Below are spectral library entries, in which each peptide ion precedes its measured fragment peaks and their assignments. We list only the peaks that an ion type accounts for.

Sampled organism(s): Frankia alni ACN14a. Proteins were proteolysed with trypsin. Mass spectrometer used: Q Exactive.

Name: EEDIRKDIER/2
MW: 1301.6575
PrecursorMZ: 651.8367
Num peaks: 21
102.056 1 a1
112.087 4 imm(R-NH3)
157.108 1 y1-H2O
158.092 2 y1-NH3
175.119 43 y1
231.095 2 a2
259.093 2 b2
304.162 1 y2
356.109 1 b3-H2O
408.737 2 y6++
417.245 30 y3
456.768 4 y7-NH3++
465.280 100 y7++
513.315 5 internal DIRK
522.794 11 y8++
532.277 4 y4
587.313 10 y9++
642.831 38 p-H2O++
643.324 51 p-NH3++
660.365 5 y5
886.426 17 b7
Confidence: near certain, 99%

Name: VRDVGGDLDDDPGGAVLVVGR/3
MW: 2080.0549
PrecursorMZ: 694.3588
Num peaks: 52
155.081 12 internal PG
158.093 4 y1-NH3
175.119 14 y1
185.165 8 internal VL-CO
201.123 5 internal DL-CO
212.103 14 internal PGG
213.160 11 internal VL
215.114 4 y2-NH3
229.117 5 internal DL
231.062 8 internal DD
232.140 15 y2
239.149 4 b2-NH3
255.145 7 b5-H2O++
256.177 3 b2
283.140 22 internal PGGA
314.183 4 y3-NH3
331.209 24 y3
344.147 3 internal DLD
346.089 6 internal DDD
350.175 3 b7++
371.204 7 b3
382.208 10 internal PGGAV
430.278 36 y4
459.175 3 internal DLDD
462.785 46 y10++
464.232 3 b9++
470.275 9 b4
495.295 6 internal PGGAVL
527.293 6 b5
543.362 66 y5
584.316 7 b6
642.430 45 y6
647.292 6 b13-H2O++
675.799 3 b14-H2O++
684.800 8 b14++
688.359 4 p-H2O+++
699.342 66 b7
711.323 3 b15-H2O++
713.469 17 y7
720.325 7 b15++
770.491 35 y8
812.426 18 b8
827.511 66 y9
924.564 74 y10
927.455 19 b9
1039.596 5 y11
1042.477 24 b10
1139.501 11 b11-H2O
1140.490 6 b11-NH3
1157.508 100 b11
1368.592 3 b14
1439.647 6 b15
Confidence: near certain, 99%

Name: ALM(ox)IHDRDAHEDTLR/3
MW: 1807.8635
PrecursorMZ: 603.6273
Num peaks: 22
157.133 77 a2
175.119 79 y1
185.128 43 b2
268.165 15 b3-CH4SO
332.164 24 b3
385.693 28 y6++
389.251 40 y3
421.211 34 y7++
504.278 24 y4
542.251 15 y13+++
542.586 19 y13+++ isotope
556.776 37 y9++
579.946 12 y14+++
582.296 54 p-CH4SO+++
614.287 25 y10++
633.323 41 y5
674.306 18 y11-NH3++
682.819 81 y11++
739.357 78 y12++
780.879 100 y13-CH4SO++
812.879 32 y13++
904.465 21 b8-CH4SO
Confidence: near certain, 99%

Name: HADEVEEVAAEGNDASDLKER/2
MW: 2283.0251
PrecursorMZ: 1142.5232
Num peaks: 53
175.119 26 y1
181.109 14 a2
209.103 59 b2
304.161 11 y2
306.120 16 b3-H2O
324.131 27 b3
425.182 3 a4
432.259 9 y3
435.163 7 b4-H2O
453.173 44 b4
524.246 15 a5
534.231 3 b5-H2O
545.340 60 y4
552.241 47 b5
653.292 5 a6
660.366 5 y5
663.275 6 b6-H2O
681.284 36 b6
747.405 8 y6
782.334 6 a7
792.317 9 b7-H2O
810.327 59 b7
818.438 49 y7
881.398 13 a8
891.391 7 b8-H2O
909.394 62 b8
933.468 8 y8
952.433 6 a9
962.422 6 b9-H2O
980.433 48 b9
1038.478 8 y19++
1047.508 9 y9
1051.469 25 b10
1073.993 9 y20++
1104.528 61 y10
1133.521 38 p-H2O++
1180.508 25 b11
1215.562 6 y11-H2O
1233.570 36 y11
1237.524 3 b12
1287.592 6 y12-NH3
1304.612 68 y12
1375.647 100 y13
1466.610 11 b14
1474.713 41 y14
1603.758 33 y15
1714.796 7 y16-H2O
1732.801 41 y16
1739.705 11 b17
1831.877 19 y17
1960.922 14 y18
2075.948 19 y19
2146.958 6 y20
Confidence: near certain, 99%

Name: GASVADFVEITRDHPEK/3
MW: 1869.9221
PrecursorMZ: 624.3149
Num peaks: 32
129.066 17 b2
129.102 33 y1-H2O
130.086 8 y1-NH3
147.113 18 y1
171.113 6 internal VA
187.108 16 y3++
198.087 26 b3-H2O
199.108 7 internal PE-CO
216.098 27 b3
227.103 15 internal PE
258.145 6 y2-H2O
276.156 6 y2
297.156 17 b4-H2O
334.140 13 internal ADF
373.209 59 y3
433.206 6 internal VADF
492.256 11 y4-H2O
510.267 17 y4
562.793 6 y9++
612.320 10 y10++
685.857 28 y11++
734.362 6 y12-H2O++
743.366 54 y12++
769.887 12 y13-H2O++
770.386 12 y13-H2O++ isotope
778.890 100 y13++
828.423 19 y14++
871.939 25 y15++
872.434 33 y15++ isotope
882.442 11 y7
1124.573 20 y9
1223.642 8 y10
Confidence: near certain, 99%